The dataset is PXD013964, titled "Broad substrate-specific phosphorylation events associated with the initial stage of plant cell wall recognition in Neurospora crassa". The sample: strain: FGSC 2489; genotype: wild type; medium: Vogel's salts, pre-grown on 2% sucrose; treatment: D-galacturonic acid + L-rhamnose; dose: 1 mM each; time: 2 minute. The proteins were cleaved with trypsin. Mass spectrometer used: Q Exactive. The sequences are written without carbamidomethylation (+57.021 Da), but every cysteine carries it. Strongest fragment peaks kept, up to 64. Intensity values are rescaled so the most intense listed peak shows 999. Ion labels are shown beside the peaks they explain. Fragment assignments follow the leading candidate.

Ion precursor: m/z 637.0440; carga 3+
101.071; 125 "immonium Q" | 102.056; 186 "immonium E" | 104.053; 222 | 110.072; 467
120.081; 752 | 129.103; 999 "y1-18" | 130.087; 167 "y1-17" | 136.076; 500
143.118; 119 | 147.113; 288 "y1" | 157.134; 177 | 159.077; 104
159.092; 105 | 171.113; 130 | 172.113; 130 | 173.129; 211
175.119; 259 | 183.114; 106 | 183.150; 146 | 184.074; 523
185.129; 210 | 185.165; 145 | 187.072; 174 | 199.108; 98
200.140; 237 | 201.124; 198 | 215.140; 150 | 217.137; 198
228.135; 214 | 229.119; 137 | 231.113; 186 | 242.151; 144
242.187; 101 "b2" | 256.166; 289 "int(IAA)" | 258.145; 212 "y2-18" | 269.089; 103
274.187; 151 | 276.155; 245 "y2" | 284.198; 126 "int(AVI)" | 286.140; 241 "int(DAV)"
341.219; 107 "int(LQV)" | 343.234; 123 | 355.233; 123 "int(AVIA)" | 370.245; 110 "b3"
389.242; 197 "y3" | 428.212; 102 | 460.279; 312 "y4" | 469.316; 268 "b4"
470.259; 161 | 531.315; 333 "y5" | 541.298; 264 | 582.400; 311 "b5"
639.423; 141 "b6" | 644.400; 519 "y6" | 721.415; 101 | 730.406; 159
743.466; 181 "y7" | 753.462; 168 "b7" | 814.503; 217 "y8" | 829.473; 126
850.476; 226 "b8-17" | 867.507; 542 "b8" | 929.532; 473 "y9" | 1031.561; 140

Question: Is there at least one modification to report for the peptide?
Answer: The answer is no.

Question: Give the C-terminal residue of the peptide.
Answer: K = lysine.

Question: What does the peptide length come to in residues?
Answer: Length: 18 residues.

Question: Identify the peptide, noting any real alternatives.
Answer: KLQVLGNNIDAVIAAIEK [very high, 99%]

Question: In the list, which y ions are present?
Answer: y1, y2, y3, y4, y5, y6, y7, y8 and y9.

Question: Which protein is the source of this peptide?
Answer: Exocyst complex protein exo70 (exo70, Q6MFS1), residues 64 to 81.